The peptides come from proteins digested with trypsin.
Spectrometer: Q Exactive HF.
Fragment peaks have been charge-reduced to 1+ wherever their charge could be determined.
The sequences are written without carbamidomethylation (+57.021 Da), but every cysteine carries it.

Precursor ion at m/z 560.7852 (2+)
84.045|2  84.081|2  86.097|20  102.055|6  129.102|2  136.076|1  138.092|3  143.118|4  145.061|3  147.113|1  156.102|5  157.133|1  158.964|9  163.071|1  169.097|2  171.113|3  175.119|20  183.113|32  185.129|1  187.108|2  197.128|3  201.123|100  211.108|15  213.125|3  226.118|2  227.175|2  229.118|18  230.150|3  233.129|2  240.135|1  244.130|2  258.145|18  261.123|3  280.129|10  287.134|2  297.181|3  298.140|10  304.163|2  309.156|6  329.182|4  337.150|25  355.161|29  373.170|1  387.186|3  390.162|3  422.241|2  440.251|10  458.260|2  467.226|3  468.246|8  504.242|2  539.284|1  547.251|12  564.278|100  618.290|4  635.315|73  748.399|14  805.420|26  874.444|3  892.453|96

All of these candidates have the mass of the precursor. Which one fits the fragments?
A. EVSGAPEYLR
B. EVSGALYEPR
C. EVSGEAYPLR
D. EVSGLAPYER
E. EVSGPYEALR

D.

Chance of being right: 99%
Labelled peaks: {"564.278": "y4", "201.123": "a2", "892.453": "y8", "635.315": "y5", "355.161": "b4-H2O", "805.420": "y7", "86.097": "immonium L/I", "175.119": "y1", "258.145": "int(SGL)", "229.118": "b2", "211.108": "b2-H2O", "748.399": "y6", "547.251": "y4-NH3", "298.140": "b3-H2O", "468.246": "b5-H2O", "102.055": "a1", "309.156": "y5-H2O 2+", "618.290": "y5-NH3", "329.182": "int(SGLA)", "143.118": "int(GL-CO)", "145.061": "int(SG)", "874.444": "y8-H2O", "467.226": "y3", "261.123": "int(PY)", "171.113": "int(GL)", "304.163": "y2", "187.108": "int(VS)", "233.129": "int(PY-CO)", "84.045": "immonium E-H2O", "287.134": "y2-NH3", "226.118": "int(VSG-H2O)", "169.097": "int(AP)", "244.130": "int(VSG)", "539.284": "b6-H2O", "185.129": "int(LA)", "240.135": "int(SGL-H2O)", "373.170": "b4", "136.076": "immonium Y", "157.133": "int(LA-CO)"}